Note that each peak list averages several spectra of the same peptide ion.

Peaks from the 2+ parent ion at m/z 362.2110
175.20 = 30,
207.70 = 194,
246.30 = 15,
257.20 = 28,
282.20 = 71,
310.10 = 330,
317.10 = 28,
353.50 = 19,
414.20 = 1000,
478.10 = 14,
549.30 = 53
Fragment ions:
  175.20 y(1)
  207.70 y(4)^2
  257.20 y(5)^2
  282.20 a(3)
  310.10 b(3)
  317.10 y(3)
  414.20 y(4)
  549.30 b(6)
Proposed peptide: E[Glu->pyro-Glu]VVPAAR
P(correct): 0.99
Could also be: none in contention
Modified residues: cyclisation to pyroglutamate on E1; Molecular formula: C32H54N10O9; Backbone bonds with an ion: 4 of 6; Protein match: Homoisocitrate dehydrogenase (lys12, O14104); Position in protein: 20-26; Species: Schizosaccharomyces pombe

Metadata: The sample under study is from Schizosaccharomyces pombe. The data were collected using CID fragmentation. The fragment scans are low resolution (about ±0.5 m/z).